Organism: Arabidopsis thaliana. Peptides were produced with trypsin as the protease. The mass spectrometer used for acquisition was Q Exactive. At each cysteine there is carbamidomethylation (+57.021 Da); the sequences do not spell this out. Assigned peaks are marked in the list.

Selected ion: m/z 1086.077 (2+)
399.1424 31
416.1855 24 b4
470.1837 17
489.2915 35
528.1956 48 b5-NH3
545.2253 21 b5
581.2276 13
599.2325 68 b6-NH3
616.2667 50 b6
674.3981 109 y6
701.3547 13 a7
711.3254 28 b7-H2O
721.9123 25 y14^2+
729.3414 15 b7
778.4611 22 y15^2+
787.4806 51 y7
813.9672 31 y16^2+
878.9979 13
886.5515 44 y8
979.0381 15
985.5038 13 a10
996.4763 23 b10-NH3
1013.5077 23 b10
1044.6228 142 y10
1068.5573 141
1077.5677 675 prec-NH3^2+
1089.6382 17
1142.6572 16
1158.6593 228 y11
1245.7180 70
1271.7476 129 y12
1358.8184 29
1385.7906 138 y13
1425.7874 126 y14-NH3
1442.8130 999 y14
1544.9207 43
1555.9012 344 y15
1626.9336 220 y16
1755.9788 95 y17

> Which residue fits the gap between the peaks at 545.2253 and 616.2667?
Between the peaks lies a gap of 71.0414, matching alanine (A), for which the residue mass is 71.0371.

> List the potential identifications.
QSAEEAIGNLNGTVIGKNTVR, high, 99%

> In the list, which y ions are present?
y6, y7, y8, y10, y11, y12, y13, y14, y15, y16 and y17.

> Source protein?
Polyadenylate-binding protein RBP47A (RBP47A, F4I3B3), residues 373 to 393; the same sequence is also encoded elsewhere (other genes: 3).

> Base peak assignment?
m/z 1442.8130 is identified as y14, representing the last 14 residues (GNLNGTVIGKNTVR), charge 1+.